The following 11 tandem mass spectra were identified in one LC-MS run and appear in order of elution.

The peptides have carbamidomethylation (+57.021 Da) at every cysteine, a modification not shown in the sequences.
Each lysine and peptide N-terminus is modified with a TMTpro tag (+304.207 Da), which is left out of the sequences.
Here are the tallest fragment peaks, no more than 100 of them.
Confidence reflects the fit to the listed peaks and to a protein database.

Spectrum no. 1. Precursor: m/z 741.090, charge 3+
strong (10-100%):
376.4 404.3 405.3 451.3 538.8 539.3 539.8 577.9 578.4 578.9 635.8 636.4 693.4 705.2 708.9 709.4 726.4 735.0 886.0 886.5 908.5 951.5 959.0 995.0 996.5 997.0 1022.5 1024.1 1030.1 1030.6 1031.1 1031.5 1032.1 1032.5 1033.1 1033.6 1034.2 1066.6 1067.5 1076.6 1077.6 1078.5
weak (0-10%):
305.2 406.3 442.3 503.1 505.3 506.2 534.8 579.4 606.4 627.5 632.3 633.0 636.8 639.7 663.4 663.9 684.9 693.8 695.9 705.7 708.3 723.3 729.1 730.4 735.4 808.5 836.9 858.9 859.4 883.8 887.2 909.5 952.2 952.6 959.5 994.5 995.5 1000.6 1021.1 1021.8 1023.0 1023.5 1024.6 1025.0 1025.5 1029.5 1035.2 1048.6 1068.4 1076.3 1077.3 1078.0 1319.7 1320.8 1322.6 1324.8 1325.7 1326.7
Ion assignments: 451.3 y1+, 883.8 y2+, 635.8 y6++, 693.4 y7++, 539.3 y9+++, 908.5 y11++, 505.3 b2+, 606.4 b3+, 951.5 b6+, 1066.6 b7+, 886.0 b11++, 578.4 a3+, 1067.5 b7+ isotope
Assignment: TVTTEDDSGQKK
Certainty: 0.99

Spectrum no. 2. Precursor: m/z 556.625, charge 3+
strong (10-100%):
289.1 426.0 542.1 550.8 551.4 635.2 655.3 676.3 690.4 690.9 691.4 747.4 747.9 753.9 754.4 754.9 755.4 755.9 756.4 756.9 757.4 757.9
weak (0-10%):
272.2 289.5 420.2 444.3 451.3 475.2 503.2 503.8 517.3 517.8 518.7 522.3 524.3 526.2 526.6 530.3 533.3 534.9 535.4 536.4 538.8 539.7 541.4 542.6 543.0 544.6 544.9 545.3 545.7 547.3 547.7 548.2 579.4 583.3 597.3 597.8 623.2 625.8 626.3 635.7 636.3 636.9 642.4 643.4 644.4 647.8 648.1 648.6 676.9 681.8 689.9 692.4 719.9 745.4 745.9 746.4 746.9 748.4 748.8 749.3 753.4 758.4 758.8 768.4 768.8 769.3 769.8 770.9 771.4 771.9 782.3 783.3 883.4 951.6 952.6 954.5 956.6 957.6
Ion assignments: 289.1 y2+, 475.2 y4+, 635.2 y5+, 782.3 y6+, 883.4 y7+, 597.3 b7++, 690.4 b9++, 747.4 b10++, 550.8 precursor-H2O+++, 783.3 y6+ isotope
Assignment: RLPNTFCGENR
Certainty: 0.99

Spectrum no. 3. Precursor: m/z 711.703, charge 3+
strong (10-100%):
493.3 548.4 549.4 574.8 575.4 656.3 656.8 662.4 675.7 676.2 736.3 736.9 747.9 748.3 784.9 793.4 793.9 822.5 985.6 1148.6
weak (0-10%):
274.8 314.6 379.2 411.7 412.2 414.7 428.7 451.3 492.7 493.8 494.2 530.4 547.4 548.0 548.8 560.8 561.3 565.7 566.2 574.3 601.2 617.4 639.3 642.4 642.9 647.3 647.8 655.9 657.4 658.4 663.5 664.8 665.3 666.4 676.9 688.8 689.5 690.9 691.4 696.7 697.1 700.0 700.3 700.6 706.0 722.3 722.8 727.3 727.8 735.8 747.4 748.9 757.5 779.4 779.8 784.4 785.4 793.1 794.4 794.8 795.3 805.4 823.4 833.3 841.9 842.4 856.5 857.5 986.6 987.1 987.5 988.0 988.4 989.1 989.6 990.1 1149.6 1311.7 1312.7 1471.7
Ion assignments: 451.3 y1+, 548.4 y2+, 274.8 y2++, 662.4 y3+, 822.5 y4+, 411.7 y4++, 639.3 y7++, 688.8 y8++, 658.4 b3+, 757.5 b4+, 379.2 b4++, 856.5 b5+, 428.7 b5++, 1311.7 b8+, 656.3 b8++, 1471.7 b9+, 736.3 b9++, 793.4 b10++, 841.9 b11++, 530.4 y2-H2O+, 493.3 b6++ or y5++, 574.8 y6++ or b7++, 985.6 y5+ or b6+, 1148.6 y6+ or b7+, 663.5 y3+ isotope, 823.4 y4+ isotope, 857.5 b5+ isotope, 1312.7 b8+ isotope
Assignment: HSEVVEYYCNPK
Certainty: 0.99

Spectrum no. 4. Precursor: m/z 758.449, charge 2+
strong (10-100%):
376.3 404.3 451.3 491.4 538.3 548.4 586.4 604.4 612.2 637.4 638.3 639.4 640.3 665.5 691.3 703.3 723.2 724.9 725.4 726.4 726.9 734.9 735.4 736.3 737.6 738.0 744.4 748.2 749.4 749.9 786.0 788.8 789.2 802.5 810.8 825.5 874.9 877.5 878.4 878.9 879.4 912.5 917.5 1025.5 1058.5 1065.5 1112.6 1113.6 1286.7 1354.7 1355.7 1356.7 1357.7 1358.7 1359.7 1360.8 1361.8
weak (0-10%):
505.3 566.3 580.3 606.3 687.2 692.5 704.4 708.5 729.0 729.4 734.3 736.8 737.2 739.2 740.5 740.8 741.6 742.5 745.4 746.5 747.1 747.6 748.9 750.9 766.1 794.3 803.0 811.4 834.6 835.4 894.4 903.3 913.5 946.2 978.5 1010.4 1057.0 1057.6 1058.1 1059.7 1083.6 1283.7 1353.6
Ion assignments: 451.3 y1+, 637.4 y2+, 825.5 y4+, 912.5 y5+, 1025.5 y6+, 1112.6 y7+, 404.3 b1+, 491.4 b2+, 604.4 b3+, 691.3 b4+, 1065.5 b7+, 894.4 y5-H2O+, 586.4 b3-H2O+, 376.3 a1+, 749.4 precursor-H2O++, 692.5 b4+ isotope, 913.5 y5+ isotope, 1113.6 y7+ isotope
Assignment: VSLSGMWK
Certainty: 0.99

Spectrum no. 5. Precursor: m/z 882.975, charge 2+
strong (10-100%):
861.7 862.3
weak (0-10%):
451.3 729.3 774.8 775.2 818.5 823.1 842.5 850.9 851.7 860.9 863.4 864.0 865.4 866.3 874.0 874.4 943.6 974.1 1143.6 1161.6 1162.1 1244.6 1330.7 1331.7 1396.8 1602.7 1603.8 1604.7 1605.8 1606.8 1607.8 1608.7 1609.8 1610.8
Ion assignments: 1396.8 b10+, 874.0 precursor-H2O++
Assignment: SETSITLSWSPPR
Certainty: 0.90

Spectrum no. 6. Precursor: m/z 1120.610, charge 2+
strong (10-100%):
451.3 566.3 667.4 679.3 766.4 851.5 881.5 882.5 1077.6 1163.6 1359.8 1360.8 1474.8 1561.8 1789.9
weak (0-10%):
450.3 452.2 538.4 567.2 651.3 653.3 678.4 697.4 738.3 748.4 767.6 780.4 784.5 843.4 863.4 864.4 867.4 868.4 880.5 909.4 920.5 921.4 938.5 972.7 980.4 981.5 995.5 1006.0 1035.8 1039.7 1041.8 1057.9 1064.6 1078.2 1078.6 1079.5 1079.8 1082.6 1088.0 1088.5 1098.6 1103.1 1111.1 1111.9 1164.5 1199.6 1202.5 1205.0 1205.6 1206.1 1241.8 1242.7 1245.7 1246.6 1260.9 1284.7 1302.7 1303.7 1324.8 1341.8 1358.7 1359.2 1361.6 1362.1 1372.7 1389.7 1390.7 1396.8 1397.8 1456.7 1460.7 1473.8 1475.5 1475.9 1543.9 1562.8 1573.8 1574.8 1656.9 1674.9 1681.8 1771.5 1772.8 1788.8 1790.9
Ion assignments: 451.3 y1+, 538.4 y2+, 667.4 y3+, 780.4 y4+, 851.5 y13++, 1788.8 y14+, 909.4 b6+, 980.4 b7+, 1460.7 b11+, 1573.8 b12+, 1789.9 b14+, 1039.7 y6-NH3+, 1456.7 y11-NH3+, 881.5 a6+, 1674.9 a13+, 1574.8 b12+ isotope, 1790.9 b14+ isotope
Assignment: FSLDAAAGM[Oxidation]LYLESK
Certainty: 0.90
Alternatives: FNISNGGPAPEAITDK picked at isotope +1 (0.05)
The fragments do not clearly separate these candidates.

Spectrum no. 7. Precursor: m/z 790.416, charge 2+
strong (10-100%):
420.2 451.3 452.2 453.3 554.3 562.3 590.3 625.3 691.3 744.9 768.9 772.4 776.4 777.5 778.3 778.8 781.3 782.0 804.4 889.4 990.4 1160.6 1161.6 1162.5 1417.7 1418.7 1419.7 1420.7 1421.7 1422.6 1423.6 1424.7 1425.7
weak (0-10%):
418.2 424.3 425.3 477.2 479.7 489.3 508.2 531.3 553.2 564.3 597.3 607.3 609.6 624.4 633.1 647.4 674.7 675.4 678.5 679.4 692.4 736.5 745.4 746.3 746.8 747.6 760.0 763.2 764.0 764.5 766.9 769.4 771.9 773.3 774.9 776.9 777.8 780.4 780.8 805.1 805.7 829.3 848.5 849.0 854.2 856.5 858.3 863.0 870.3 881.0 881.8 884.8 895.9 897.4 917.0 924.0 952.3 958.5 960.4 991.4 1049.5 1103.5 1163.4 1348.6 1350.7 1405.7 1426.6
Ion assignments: 418.2 y3+, 531.3 y4+, 691.3 y5+, 804.4 y6+, 990.4 y8+, 1103.5 y9+, 1160.6 y10+, 420.2 b1+, 477.2 b2+, 590.3 b3+, 647.4 b4+, 776.4 b5+, 889.4 b6+, 1049.5 b7+, 1348.6 b9+, 1405.7 b10+, 562.3 a3+, 781.3 precursor-H2O++, 692.4 y5+ isotope, 991.4 y8+ isotope, 1161.6 y10+ isotope
Assignment: DGIGEICLWGR
Certainty: 0.99

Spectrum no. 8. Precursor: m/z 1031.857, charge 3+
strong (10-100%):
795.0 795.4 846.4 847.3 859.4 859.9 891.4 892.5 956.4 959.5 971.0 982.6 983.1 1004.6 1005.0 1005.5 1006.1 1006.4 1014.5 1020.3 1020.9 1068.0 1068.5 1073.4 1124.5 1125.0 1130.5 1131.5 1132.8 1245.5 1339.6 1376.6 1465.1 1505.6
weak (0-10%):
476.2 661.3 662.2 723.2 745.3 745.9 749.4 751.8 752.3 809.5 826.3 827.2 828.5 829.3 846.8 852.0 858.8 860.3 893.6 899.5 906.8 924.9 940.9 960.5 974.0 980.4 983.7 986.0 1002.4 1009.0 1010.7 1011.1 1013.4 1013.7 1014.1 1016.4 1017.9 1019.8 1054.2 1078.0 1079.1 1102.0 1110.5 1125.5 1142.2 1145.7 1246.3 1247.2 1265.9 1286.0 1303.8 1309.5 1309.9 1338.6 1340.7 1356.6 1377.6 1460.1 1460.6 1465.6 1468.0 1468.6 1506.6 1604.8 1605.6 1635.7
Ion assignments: 476.2 y4+, 662.2 y6+, 749.4 y7+, 846.4 y8+, 959.5 y9+, 1073.4 y10+, 1130.5 y11+, 1245.5 y12+, 1376.6 y13+, 1505.6 y14+, 1604.8 y15+, 892.5 b5+, 1145.7 b8+, 1303.8 b10+, 795.0 b12++, 859.4 b13++, 924.9 b14++, 982.6 b15++, 1011.1 b16++, 1068.5 b17++, 1124.5 b18++, 1309.9 b22++, 828.5 y8-H2O+, 829.3 y8-H2O+ isotope, 893.6 b5+ isotope, 960.5 y9+ isotope, 1131.5 y11+ isotope, 1377.6 y13+ isotope, 1506.6 y14+ isotope, 1605.6 y15+ isotope
Assignment: RGQFVPVGGTWVEMDGNLPSGEAMVR
Certainty: 0.99

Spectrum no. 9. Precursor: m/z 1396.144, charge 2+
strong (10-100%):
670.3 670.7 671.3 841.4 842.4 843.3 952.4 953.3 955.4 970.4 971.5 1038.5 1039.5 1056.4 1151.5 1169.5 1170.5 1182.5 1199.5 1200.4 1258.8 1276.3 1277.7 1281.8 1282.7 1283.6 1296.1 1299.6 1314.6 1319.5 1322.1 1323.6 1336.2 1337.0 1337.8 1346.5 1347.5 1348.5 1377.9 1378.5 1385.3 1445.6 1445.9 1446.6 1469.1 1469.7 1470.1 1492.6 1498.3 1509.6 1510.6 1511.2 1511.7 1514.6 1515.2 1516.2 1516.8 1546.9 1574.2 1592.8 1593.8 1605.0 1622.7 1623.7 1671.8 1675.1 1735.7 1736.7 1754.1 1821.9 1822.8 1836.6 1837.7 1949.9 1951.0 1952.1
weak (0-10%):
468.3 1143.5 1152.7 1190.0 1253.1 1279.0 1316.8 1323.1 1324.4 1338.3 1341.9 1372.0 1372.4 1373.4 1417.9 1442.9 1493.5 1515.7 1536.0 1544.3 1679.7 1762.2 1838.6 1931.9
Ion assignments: 841.4 y7+, 970.4 y8+, 1199.5 y11+, 1346.5 y12+, 1509.6 y13+, 1622.7 y14+, 1735.7 y15+, 1949.9 y17+, 468.3 b1+, 670.3 b3+, 842.4 b5+, 955.4 b6+, 1056.4 b7+, 1169.5 b8+, 1282.7 b9+, 1445.6 b10+, 1592.8 b11+, 1821.9 b14+, 1182.5 y11-NH3+, 1492.6 y13-NH3+, 1931.9 y17-H2O+, 1038.5 b7-H2O+, 1151.5 b8-H2O+, 843.3 b5+ isotope, 971.5 y8+ isotope, 1039.5 b7-H2O+ isotope, 1152.7 b8-H2O+ isotope, 1170.5 b8+ isotope, 1200.4 y11+ isotope, 1283.6 b9+ isotope, 1347.5 y12+ isotope, 1493.5 y13-NH3+ isotope, 1510.6 y13+ isotope, 1593.8 b11+ isotope, 1623.7 y14+ isotope, 1736.7 y15+ isotope
Assignment: YSDGDLTLIYFGGDECSSGFQR
Certainty: 0.99

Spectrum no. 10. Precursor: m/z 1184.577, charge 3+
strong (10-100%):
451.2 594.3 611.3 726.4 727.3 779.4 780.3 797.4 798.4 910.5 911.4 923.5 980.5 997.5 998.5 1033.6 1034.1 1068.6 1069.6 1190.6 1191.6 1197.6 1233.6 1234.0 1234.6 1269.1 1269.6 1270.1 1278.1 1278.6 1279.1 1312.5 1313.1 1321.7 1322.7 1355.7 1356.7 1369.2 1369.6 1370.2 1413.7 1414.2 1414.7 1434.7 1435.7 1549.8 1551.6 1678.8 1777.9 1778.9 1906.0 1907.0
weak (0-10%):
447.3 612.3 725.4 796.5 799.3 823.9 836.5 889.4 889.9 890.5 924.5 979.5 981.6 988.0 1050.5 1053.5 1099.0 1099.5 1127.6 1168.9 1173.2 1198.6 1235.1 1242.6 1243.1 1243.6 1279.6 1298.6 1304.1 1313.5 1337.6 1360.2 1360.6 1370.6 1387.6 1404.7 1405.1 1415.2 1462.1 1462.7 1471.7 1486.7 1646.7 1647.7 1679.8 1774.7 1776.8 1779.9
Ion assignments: 451.2 y1+, 611.3 y2+, 726.4 y3+, 797.4 y4+, 910.5 y5+, 997.5 y6+, 1068.6 y7+, 1197.6 y8+, 1298.6 y9+, 1355.7 y10+, 1486.7 y11+, 1646.7 y12+, 823.9 y12++, 1774.7 y13+, 1387.6 y23++, 447.3 b2+, 594.3 b3+, 779.4 b5+, 836.5 b6+, 923.5 b7+, 980.5 b8+, 1190.6 b10+, 1434.7 b12+, 1549.8 b13+, 1678.8 b14+, 1777.9 b15+, 889.4 b15++, 1906.0 b16+, 1033.6 b17++, 1099.5 b18++, 1127.6 b19++, 1242.6 b21++, 1413.7 b25++, 1551.6 b27++, 979.5 y6-H2O+, 1337.6 y10-H2O+, 1233.6 b21-H2O++, 1269.1 b22-H2O++, 1369.2 b24-H2O++, 1404.7 b25-H2O++, 1462.1 b26-H2O++, 1321.7 b11+ or b23++, 612.3 y2+ isotope, 727.3 y3+ isotope, 780.3 b5+ isotope, 798.4 y4+ isotope, 911.4 y5+ isotope, 924.5 b7+ isotope, 981.6 b8+ isotope, 998.5 y6+ isotope, 1069.6 y7+ isotope, 1191.6 b10+ isotope, 1198.6 y8+ isotope, 1356.7 y10+ isotope, 1435.7 b12+ isotope, 1647.7 y12+ isotope, 1679.8 b14+ isotope, 1778.9 b15+ isotope, 1907.0 b16+ isotope
Assignment: AAFGQGSGPIMLDEVQCMGTEASLADCK
Certainty: 0.99

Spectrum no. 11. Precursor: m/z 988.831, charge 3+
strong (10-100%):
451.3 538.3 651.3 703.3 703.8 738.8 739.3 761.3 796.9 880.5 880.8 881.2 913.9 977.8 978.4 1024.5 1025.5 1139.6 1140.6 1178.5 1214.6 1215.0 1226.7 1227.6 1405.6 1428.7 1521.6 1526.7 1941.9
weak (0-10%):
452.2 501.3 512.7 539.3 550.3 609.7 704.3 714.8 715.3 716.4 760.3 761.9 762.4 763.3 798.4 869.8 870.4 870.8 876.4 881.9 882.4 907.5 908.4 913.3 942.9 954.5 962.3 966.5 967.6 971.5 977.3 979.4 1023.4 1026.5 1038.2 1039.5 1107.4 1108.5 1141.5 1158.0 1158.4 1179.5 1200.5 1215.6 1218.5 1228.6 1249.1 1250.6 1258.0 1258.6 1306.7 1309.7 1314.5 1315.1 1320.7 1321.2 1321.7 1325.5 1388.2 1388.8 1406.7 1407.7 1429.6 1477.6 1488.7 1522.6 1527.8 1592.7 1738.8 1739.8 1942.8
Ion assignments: 451.3 y1+, 538.3 y2+, 651.3 y3+, 798.4 y4+, 1024.5 y6+, 512.7 y6++, 1139.6 y7+, 1226.7 y8+, 1488.7 y10+, 760.3 b3+, 907.5 b4+, 978.4 b5+, 1107.4 b6+, 1178.5 b7+, 1306.7 b8+, 1405.6 b9+, 703.3 b9++, 739.3 b10++, 796.9 b11++, 1738.8 b12+, 869.8 b12++, 913.9 b13++, 1158.0 b17++, 1214.6 b18++, 539.3 y2+ isotope, 979.4 b5+ isotope, 1025.5 y6+ isotope, 1140.6 y7+ isotope, 1179.5 b7+ isotope, 1227.6 y8+ isotope, 1406.7 b9+ isotope
Assignment: EYYFAEAQVADFSDPEFISK
Certainty: 0.99

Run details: Taxonomy: Macaca mulatta. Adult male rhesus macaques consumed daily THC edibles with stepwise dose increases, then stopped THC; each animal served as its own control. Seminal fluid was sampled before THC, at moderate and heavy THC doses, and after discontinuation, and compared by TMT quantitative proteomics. The enzyme used for digestion was trypsin. The measurements were made on Orbitrap Fusion. Expect fragment mass errors of up to 0.5 m/z.